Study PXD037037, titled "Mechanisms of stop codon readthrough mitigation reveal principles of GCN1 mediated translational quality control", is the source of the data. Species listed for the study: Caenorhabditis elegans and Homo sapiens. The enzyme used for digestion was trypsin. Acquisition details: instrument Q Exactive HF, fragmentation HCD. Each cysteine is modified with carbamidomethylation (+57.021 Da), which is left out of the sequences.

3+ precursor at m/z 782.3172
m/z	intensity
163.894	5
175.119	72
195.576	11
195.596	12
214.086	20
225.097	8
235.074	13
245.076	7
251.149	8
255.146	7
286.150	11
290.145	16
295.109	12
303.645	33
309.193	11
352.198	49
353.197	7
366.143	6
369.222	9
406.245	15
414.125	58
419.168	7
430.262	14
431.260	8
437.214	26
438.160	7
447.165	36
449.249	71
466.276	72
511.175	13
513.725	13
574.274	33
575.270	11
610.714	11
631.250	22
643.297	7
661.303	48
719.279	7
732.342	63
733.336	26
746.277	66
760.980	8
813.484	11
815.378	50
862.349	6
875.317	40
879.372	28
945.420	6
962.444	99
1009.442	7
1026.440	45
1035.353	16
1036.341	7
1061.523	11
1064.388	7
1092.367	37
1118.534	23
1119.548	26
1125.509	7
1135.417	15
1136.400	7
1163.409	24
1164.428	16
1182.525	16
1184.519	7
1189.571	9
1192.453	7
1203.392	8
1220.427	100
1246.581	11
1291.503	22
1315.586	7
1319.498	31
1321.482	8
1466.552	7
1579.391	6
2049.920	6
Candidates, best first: no reliable match
Precursor neutral mass: 2343.930 Da